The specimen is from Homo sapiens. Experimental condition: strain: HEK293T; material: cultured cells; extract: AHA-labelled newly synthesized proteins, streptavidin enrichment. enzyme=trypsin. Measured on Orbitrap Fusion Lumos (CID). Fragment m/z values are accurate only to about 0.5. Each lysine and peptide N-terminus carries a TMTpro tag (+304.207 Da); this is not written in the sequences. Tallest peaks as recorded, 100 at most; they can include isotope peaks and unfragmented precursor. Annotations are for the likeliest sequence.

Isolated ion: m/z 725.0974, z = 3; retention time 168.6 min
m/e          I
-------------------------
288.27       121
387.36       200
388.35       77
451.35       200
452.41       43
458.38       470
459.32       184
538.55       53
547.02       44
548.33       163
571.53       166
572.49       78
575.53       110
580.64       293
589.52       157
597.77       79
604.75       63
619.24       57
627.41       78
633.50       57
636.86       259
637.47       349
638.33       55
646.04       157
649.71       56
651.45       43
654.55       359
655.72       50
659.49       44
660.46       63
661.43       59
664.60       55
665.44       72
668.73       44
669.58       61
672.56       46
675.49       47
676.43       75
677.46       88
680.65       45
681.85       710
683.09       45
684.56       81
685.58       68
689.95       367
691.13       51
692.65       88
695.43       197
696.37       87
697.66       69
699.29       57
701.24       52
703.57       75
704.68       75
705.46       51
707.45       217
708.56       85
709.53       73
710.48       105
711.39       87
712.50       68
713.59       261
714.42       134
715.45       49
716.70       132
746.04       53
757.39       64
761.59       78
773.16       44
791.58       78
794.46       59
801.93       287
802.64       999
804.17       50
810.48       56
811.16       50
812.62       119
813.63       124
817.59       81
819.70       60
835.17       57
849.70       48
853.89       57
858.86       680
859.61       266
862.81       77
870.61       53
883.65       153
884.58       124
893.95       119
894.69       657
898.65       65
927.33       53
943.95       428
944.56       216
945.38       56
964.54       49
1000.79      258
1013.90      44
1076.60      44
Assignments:
y2: 288.27
y3: 387.36
y4: 458.38
y5: 571.53
y6: 684.56
y7: 812.62
y8: 883.65
y16^2: 870.61
b7: 1076.60
b8^2: 589.52
b9^2: 646.04
b10^2: 681.85
b12^2: 801.93
b13^2: 858.86
b14^2: 893.95
b15^2: 943.95
y12-H2O^2: 654.55
b8-H2O^2: 580.64
y4 M+1: 459.32
y5 M+1: 572.49
Best match: EETLADLTLAQLLAVLR
Match confidence: very likely
Formula: C91[13C]7H170N22[15N]2O30; Theoretical neutral mass: 2172.2690 Da; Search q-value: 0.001; Residues whose order the peaks leave open: E2-L7, L16-R17